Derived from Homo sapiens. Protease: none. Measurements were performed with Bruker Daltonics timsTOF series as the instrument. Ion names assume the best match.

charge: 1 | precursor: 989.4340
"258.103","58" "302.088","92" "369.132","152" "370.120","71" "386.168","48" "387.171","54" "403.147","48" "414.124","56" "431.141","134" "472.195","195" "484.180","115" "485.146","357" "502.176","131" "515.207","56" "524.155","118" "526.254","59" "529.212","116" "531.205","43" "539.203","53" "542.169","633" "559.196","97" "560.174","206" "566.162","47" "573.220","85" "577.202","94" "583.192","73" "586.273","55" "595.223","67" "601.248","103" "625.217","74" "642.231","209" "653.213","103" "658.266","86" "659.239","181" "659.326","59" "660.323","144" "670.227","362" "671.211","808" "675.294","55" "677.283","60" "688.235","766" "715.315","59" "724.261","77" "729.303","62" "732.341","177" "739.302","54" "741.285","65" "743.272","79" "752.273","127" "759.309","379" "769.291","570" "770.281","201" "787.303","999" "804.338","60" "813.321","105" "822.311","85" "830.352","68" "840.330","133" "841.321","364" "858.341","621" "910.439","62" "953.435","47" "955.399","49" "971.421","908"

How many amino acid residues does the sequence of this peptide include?
It contains 9 residues.

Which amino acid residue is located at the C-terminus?
Leucine or isoleucine, i.e. L/I.

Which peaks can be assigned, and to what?
y7 (732.341); b2 (258.103); b4 (502.176); b5 (559.196); b6 (688.235); b7 (787.303); b8 (858.341); b4-NH3 (485.146); b5-NH3 (542.169); b6-H2O (670.227); b6-NH3 (671.211); b7-H2O (769.291); b7-NH3 (770.281); b8-H2O (840.330); b8-NH3 (841.321); a5 (531.205); a7 (759.309); a8 (830.352); precursor-H2O (971.421); int. EEDG (431.141)

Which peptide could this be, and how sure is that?
QEEDGEVAL
Probability correct: 0.99

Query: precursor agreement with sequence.
The deviation from the calculated m/z of 989.4422 is -8.3 ppm.

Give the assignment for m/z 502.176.
m/z 502.176 = b4; the first 4 residues (QEED), charge 1+.

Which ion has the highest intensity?
m/z 787.303 corresponds to b7, i.e. the first 7 residues (QEEDGEV), charge 1+.

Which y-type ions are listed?
y7.